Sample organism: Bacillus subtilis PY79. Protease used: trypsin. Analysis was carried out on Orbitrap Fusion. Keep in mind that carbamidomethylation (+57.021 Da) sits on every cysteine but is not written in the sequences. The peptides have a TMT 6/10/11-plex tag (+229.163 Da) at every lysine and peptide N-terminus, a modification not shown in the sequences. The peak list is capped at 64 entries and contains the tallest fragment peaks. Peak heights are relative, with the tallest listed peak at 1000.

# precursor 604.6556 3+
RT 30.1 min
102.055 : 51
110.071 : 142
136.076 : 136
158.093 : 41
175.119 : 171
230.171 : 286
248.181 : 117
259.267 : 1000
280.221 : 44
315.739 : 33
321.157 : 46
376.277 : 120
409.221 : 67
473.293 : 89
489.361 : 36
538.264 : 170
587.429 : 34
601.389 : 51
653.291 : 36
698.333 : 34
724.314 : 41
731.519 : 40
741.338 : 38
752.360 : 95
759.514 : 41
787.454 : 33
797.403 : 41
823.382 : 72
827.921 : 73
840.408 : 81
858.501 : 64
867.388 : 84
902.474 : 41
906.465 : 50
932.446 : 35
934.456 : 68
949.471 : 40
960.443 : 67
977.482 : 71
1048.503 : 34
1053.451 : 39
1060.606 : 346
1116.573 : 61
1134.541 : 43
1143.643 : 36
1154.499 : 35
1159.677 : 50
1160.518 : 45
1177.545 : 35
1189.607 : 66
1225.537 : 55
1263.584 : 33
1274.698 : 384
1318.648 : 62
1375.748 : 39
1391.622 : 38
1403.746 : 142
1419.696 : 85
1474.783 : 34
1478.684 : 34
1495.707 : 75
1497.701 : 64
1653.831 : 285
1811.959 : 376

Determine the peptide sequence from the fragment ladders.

Precursor: m/z 604.6556; charge: 3+; neutral mass: 1810.945 Da.

The y series is read from the C-terminus and starts from water plus a proton (19.018):
y1 175.119: +156.101 = R
y3 409.221: +234.102 = a gap that may be A + Y, or F + S, or H + P (this step gives no order)
y4 538.264: +129.043 = E
y5 653.291: +115.027 = D
y6 752.360: +99.069 = V
y7 867.388: +115.028 = D
y? 1053.451: +186.063 = a gap that may be W, or A + D, or E + G (this step gives no order)
y? 1154.499: +101.048 = T
y? 1225.537: +71.038 = A
Gap between the last y ion and the whole peptide (MH+): 586.42 = K(+229.16) with the terminal +229.16

From the N-terminus, the b series, with one proton (1.007) as its origin:
b1 587.429: +586.422 = K(+229.16) with the terminal +229.16
b3 759.514: +172.085 = a gap that may be A + T (this step gives no order)
b? 1060.606: +301.092 = a gap that may be D + W (this step gives no order)
b? 1159.677: +99.071 = V
b? 1274.698: +115.021 = D
b? 1403.746: +129.048 = E
b? 1474.783: +71.037 = A
MH+ - H2O - last b ion: 319.16 = a gap that may be R + Y (this step gives no order)

The complement of y 175.119 lies 163.06 from b 1474.783: Y

From these steps alone: KAT<186.063>DVDEAYR.

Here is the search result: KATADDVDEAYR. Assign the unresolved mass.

AD accounts for the 186.063 gap (calc. 186.064).
Peptide mass: 1810.947 Da (calculated).

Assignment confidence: high
Peak assignments: 175.119: y1, 409.221: y3, 538.264: y4, 653.291: y5, 752.360: y6, 867.388: y7, 1053.451: y9, 1154.499: y10, 1225.537: y11, 587.429: b1, 759.514: b3, 473.293: b5^2, 1060.606: b6, 1159.677: b7, 1274.698: b8, 1403.746: b9, 1474.783: b10, 158.093: y1-17, 321.157: y2-17, 731.519: a3, 1375.748: a9, 1811.959: p, 102.055: immonium E, 136.076: immonium Y, 230.171: tag ion